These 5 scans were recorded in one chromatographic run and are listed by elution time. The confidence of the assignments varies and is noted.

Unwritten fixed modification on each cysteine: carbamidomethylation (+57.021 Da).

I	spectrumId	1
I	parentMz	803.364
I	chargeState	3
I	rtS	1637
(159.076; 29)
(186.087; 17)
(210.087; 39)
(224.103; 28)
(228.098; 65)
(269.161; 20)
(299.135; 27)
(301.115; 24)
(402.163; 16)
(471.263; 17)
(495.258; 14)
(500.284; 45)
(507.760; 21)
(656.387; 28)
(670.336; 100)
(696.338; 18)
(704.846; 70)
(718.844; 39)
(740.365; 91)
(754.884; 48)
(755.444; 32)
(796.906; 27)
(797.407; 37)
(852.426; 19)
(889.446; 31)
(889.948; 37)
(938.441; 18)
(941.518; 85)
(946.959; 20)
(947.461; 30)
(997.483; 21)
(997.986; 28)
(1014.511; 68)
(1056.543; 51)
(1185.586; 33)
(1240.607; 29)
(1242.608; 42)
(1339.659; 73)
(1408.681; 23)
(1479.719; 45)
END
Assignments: 159.076 [b2] | 228.098 [b3-H2O] | 299.135 [b4-H2O] | 301.115 [DGQ internal] | 402.163 [TDGQ internal] | 471.263 [y9 2+] | 500.284 [y5] | 656.387 [y6] | 941.518 [y9]
Possible identities:
1) ASSATDGQLAS[+79.9663]PGENGEVRPGQAK picked at isotope +1 (0.60)

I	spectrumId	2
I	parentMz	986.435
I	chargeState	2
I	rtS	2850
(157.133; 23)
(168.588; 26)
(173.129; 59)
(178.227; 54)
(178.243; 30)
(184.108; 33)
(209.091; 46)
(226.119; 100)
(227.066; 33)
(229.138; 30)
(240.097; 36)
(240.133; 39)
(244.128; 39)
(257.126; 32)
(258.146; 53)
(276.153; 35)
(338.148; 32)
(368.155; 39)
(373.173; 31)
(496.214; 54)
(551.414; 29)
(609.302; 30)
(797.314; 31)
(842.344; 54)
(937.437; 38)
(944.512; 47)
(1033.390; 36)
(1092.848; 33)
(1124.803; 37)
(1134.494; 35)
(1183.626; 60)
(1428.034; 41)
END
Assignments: no assignments
Possible identities: unassigned

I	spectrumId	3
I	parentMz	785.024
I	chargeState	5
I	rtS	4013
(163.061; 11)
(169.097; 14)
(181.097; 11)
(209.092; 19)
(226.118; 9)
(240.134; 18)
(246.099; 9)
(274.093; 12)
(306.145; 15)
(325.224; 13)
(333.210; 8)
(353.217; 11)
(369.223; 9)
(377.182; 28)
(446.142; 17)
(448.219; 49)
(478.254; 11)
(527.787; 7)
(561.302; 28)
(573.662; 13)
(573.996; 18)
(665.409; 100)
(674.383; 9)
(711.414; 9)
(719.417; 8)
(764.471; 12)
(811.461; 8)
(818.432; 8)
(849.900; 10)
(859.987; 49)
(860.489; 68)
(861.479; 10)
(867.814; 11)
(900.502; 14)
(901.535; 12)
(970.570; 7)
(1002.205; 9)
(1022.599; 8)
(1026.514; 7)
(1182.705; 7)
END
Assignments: 169.097 [PA internal] | 181.097 [a2] | 209.092 [b2] | 240.134 [PAA internal] | 306.145 [b3] | 325.224 [PVK internal] | 333.210 [y6 2+] | 353.217 [PAAL internal] | 369.223 [y3] | 377.182 [b4] | 448.219 [b5] | 561.302 [b6] | 573.662 [y17 3+] | 573.996 [y17 3+ 13C] | 665.409 [y6] | 674.383 [b7] | 719.417 [y14 2+] | 764.471 [y7] | 811.461 [y16 2+] | 859.987 [y17 2+] | 860.489 [y17 2+ 13C] | 901.535 [y8] | 970.570 [b10] | 1182.705 [y11]
Possible identities:
1) [-17.0265]-QPPAALIKPASS[+79.9663]PPSQSASPVKPPSPGTPALHVPAKPPR (0.50)
2) [-17.0265]-QPPAALIKPASSPPSQSAS[+79.9663]PVKPPSPGTPALHVPAKPPR (0.20)
3) [-17.0265]-QPPAALIKPAS[+79.9663]SPPSQSASPVKPPSPGTPALHVPAKPPR (0.10)
4) [-17.0265]-QPPAALIKPASSPPSQS[+79.9663]ASPVKPPSPGTPALHVPAKPPR (0.05)
Same sequence; the site is what is uncertain.

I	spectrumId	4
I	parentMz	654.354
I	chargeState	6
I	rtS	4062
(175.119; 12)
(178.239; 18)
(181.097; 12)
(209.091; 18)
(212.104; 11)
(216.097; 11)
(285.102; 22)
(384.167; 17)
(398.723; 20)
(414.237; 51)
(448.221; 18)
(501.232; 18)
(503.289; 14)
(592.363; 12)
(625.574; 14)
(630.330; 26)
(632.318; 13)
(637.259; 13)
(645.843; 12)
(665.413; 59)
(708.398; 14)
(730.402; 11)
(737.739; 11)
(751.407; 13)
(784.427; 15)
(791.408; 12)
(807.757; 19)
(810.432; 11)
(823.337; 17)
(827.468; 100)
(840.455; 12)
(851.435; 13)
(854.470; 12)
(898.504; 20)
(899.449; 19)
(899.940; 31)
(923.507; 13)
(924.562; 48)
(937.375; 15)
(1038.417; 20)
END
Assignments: 175.119 [y1] | 181.097 [a2] | 209.091 [b2] | 448.221 [b5] | 665.413 [y6] | 708.398 [b22 3+] | 851.435 [y16 2+]
Possible identities:
1) [-17.0265]-QPPAALIKPASSPPSQSASPVKPPSPGT[+79.9663]PALHVPAKPPR (0.25)
2) [-17.0265]-QPPAALIKPASSPPSQSASPVKPPS[+79.9663]PGTPALHVPAKPPR (0.15)
3) [-17.0265]-QPPAALIKPASS[+79.9663]PPSQSASPVKPPSPGTPALHVPAKPPR (0.10)
4) [-17.0265]-QPPAALIKPASSPPSQSAS[+79.9663]PVKPPSPGTPALHVPAKPPR (0.05)
Same sequence; the site is what is uncertain.

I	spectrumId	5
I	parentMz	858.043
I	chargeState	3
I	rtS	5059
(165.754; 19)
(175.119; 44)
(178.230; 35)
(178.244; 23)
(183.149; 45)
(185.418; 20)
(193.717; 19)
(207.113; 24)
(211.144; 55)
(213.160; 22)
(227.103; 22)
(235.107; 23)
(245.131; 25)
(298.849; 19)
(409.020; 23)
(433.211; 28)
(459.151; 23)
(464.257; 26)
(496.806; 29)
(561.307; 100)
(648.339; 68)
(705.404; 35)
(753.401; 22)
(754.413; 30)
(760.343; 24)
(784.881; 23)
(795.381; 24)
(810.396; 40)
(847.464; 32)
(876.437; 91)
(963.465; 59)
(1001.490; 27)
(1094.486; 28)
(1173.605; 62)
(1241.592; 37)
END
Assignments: 207.113 [a2] | 235.107 [b2] | 464.257 [y4] | 561.307 [y5] | 648.339 [y6] | 876.437 [y8] | 963.465 [y9] | 1173.605 [y11]
Possible identities:
1) YAYFNGCSS[+79.9663]PTAPLSPMSPPGYK (0.55)
2) YAYFNGCS[+79.9663]SPTAPLSPMSPPGYK (0.15)
3) YAY[+79.9663]FNGCSSPTAPLSPMSPPGYK (0.10)
4) YAYFNGCSSPT[+79.9663]APLSPMSPPGYK (0.10)
Same sequence; the site is what is uncertain.

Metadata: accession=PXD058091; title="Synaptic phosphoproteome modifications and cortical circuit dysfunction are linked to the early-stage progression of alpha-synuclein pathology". Sample: Mus musculus. Enzyme used for proteolysis: trypsin. The instrument in this experiment was Orbitrap Fusion Lumos; ions were fragmented by HCD.